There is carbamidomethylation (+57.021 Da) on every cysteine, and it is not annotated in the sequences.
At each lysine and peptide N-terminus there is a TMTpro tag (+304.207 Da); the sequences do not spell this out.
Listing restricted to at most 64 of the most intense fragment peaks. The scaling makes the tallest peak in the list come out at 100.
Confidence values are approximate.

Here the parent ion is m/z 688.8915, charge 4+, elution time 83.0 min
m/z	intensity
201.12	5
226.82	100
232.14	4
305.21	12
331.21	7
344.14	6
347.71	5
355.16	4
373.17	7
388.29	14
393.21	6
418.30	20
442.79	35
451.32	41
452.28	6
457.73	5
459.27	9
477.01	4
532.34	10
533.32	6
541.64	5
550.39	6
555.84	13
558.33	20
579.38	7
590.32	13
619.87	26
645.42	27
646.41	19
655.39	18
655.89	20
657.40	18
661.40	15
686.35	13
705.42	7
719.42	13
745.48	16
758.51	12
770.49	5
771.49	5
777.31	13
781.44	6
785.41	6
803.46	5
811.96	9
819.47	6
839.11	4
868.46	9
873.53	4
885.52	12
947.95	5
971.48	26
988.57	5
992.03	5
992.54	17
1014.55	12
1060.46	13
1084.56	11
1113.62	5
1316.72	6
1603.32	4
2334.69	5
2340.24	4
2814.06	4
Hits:
#1 FKPEQAQTTVEDIVVQVGR (confidence 99%)
Mods: only the fixed ones
Monoisotopic mass: 2751.5416 Da
Cleavages seen: 15 of 18
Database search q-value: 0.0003
Protein: DNA ligase (ligA, Q6MRL9)
Location: 335-353
Species: Bdellovibrio bacteriovorus
Observed mass: 2751.537 Da
Fragment ions: y2 (232.14), intact tag (305.21), y3 (331.21), internal VED (344.14), internal PEQ (355.16), b2++ (442.79), b1 (452.28), y4 (459.27), b4++ (555.84), y5 (558.33), b5++ (619.87), b6++ (655.39), b6++ M+1 (655.89), y6 (657.40), b7++ (719.42), y7 (770.49), b9-NH3++ (811.96), y8 (885.52), b12++ (992.03), y9 (1014.55), y10 (1113.62)

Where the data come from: The sample was sourced from Bdellovibrio bacteriovorus HD100. Sample conditions: strain: HD100 and K-12 MG1655; material: cell pellet; genotype: wild type; medium: Ca/HEPES buffer. Protein digestion was performed with trypsin. The experiment used Orbitrap Fusion Lumos as its mass spectrometer.